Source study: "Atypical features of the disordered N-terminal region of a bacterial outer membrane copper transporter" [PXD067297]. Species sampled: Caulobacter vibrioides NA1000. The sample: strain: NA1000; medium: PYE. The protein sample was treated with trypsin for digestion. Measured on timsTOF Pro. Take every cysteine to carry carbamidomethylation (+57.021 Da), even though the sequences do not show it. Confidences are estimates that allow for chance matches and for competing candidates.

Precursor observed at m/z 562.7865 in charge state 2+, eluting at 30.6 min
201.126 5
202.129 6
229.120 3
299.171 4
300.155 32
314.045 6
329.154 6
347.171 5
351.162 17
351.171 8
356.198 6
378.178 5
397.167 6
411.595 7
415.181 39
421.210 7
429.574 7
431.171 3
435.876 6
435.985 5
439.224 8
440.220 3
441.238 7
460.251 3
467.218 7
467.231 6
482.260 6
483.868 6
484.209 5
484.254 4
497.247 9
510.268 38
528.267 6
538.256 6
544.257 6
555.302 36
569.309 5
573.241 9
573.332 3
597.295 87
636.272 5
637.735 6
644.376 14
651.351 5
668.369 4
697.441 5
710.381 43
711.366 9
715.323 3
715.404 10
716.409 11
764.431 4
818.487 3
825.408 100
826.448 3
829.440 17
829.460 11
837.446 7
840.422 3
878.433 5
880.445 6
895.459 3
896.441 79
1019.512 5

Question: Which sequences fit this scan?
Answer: DLAN(+0.98)LSATYR
Certainty: very likely, 90%

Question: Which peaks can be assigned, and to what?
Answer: a2 (201.126), b2 (229.120), b3 (300.155), b4-H2O (397.167), b4 (415.181), y3 (439.224), y8-NH3²⁺ (440.220), y4 (510.268), b5 (528.267), y5 (597.295), y6 (710.381), y7 (825.408), y8-H2O (878.433), y8 (896.441)

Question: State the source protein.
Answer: Vitamin B12 receptor (CCNA_01826, A0A0H3C7I0), residues 561 to 570.

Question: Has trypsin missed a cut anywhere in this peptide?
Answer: No missed cleavages.

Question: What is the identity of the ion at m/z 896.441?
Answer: m/z 896.441 = y8; the last 8 residues (ANLSATYR), charge 1+.